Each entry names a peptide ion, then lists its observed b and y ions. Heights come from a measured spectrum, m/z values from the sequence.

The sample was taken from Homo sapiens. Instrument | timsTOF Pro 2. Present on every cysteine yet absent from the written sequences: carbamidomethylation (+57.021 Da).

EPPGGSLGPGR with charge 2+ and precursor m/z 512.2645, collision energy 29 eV
386.2146	56	y4
499.2987	71	y5
586.3307	39	y6
643.3522	100	y7
700.3737	37	y8
797.4265	69	y9

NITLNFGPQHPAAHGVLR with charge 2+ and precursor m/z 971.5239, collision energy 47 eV
442.2660	9	b4
581.3518	85	y5
703.3774	100	b6
723.4260	91	y7
820.4788	85	y8
957.5377	56	y9
985.5101	52	b9
1182.6490	33	y11

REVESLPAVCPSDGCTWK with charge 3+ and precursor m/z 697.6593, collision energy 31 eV
406.2191	50	b7++
475.7055	100	y8++
514.2620	67	b4
555.7208	75	y9++
651.2919	47	y5
689.2999	74	y12++
714.3781	51	b6
882.4680	55	b8
950.4036	53	y8
981.5364	40	b9
1110.4343	18	y9
1280.5398	37	y11
1377.5925	64	y12

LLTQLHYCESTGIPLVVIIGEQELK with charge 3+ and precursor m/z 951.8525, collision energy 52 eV
456.2816	51	b4
517.2980	65	y4
569.3657	34	b5
646.3406	38	y5
669.4056	83	y12++
703.3621	47	y6
706.4246	40	b6
807.4033	52	b14++
816.4462	100	y7
869.4880	40	b7
929.5302	90	y8
1019.5557	41	b18++
1028.5986	46	y9
1127.6670	40	y10
1245.5933	27	b10
1337.8038	21	y12
1403.6624	26	b12
1516.7465	30	b13

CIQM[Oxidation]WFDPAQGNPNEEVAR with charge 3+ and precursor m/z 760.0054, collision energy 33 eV
246.1561	36	y2
345.2245	6	y3
407.7063	83	y7++
464.7278	30	y8++
474.2671	47	y4
493.2385	55	y9++
549.2159	37	b4
557.2678	45	y10++
603.3097	38	y5
641.3127	42	y12++
717.3526	32	y6
735.2953	22	b5
814.4053	100	y7
882.3637	29	b6
928.4483	41	y8
985.4697	45	y9
997.3906	37	b7
1113.5283	25	y10
1165.4805	25	b9
1293.5391	13	b10
1350.5605	18	b11
1464.6035	23	b12

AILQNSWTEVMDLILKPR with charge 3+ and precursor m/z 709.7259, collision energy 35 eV
298.2125	33	b3
400.2667	80	y3
513.3508	54	y4
540.3140	37	b5
607.3523	51	y10++
626.4348	43	y5
627.3461	48	b6
657.8762	63	y11++
739.5189	21	y6
750.9158	23	y12++
794.4318	53	y13++
851.4532	62	y14++
854.5458	26	y7
915.4825	100	y15++
972.0246	32	y16++
985.5863	94	y8
1084.6547	17	y9
1213.6973	20	y10
1314.7450	26	y11
1501.7356	21	b13

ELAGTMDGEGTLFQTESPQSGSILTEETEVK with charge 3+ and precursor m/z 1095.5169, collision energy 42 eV
472.2402	18	b5
603.2807	25	b6
646.8326	32	y12++
718.3076	18	b7
759.3883	100	y14++
775.3291	43	b8
835.4044	41	y7
948.4884	18	y8
1055.5129	25	y19++
1061.5725	23	y9
1112.0549	28	y20++
1148.6045	35	y10
1175.5249	13	b12
1191.0896	29	y22++
1322.5933	35	b13

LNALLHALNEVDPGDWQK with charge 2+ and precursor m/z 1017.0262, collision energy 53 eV
275.1714	68	y2
299.1714	72	b3
461.2507	52	y3
576.2776	49	y4
662.3984	54	b6
730.3519	84	y6
733.4355	100	b7
845.3788	55	y7
846.5196	44	b8
960.5625	65	b9
1073.4899	50	y9
1089.6051	25	b10
1188.6736	34	b11
1300.6168	78	y11
1303.7004	31	b12
1371.6539	45	y12
1621.7969	56	y14

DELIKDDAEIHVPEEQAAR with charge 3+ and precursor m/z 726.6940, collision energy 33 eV
358.1609	24	b3
400.6985	2	y7++
450.2327	41	y8++
471.2449	26	b4
575.3042	12	y10++
640.3119	55	b11++
689.8461	50	b12++
703.3369	24	y6
790.3710	27	y14++
800.3897	100	y7
854.4185	25	y15++
899.4581	23	y8
900.4309	18	b8
910.9605	47	y16++
931.4443	22	b16++
967.5025	25	y17++
1029.4735	25	b9
1036.5171	17	y9
1142.5576	16	b10
1149.6011	21	y10

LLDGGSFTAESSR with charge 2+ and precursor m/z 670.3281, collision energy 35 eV
227.1754	40	b2
342.2024	52	b3
349.1830	53	y3
456.2453	99	b5
478.2256	26	y4
543.2773	28	b6
549.2627	49	y5
650.3104	100	y6
797.3788	29	y7
884.4108	57	y8
941.4323	35	y9
998.4537	96	y10
1113.4807	51	y11
1226.5648	19	y12